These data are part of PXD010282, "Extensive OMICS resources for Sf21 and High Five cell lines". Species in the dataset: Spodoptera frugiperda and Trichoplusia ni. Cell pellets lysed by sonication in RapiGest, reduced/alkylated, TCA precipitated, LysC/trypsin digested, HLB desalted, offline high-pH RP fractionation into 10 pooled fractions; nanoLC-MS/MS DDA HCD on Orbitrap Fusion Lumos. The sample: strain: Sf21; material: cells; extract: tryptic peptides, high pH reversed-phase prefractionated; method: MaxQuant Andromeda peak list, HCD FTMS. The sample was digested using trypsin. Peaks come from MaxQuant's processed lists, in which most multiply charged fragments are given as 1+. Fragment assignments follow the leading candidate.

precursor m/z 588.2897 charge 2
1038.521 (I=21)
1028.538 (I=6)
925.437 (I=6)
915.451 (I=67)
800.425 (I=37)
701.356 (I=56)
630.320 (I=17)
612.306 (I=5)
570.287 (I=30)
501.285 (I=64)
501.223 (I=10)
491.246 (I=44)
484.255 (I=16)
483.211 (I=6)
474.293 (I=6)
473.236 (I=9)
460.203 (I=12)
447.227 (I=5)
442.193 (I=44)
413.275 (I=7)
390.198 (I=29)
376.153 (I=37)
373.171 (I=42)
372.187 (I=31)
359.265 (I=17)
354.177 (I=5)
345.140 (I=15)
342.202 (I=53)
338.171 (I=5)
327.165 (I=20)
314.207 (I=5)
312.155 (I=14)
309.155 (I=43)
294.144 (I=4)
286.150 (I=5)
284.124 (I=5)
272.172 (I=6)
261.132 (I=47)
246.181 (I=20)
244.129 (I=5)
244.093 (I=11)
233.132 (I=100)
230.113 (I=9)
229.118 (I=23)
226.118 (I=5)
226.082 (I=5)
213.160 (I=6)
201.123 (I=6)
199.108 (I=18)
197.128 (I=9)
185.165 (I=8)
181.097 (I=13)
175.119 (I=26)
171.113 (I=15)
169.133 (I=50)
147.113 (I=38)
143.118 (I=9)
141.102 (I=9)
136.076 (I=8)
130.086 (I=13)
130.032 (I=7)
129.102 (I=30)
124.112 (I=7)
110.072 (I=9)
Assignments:
y1 175.119
y5 630.320
y6 701.356
y7 800.425
y8 915.451
y9 1028.538
b3 376.153
y2-NH3 286.150
y4-NH3 484.255
y5-H2O 612.306
b2-CH4SO 197.128
b3-CH4SO 312.155
a2 233.132
internal-PTQ-H2O 309.155
internal-PTQ 327.165
Peptide candidates: {"M(ox)IDVAEPTQR": "99%"}
PTMs: oxidation on M1
Elemental formula: C48H82N14O18S
Theoretical neutral mass: 1174.5652 Da
Precursor error: -0.3 ppm
Intensity explained: 35%
Backbone bonds with an ion: 6 of 9
Measured neutral mass: 1174.565 Da
Order not shown by the fragments: E6-Q9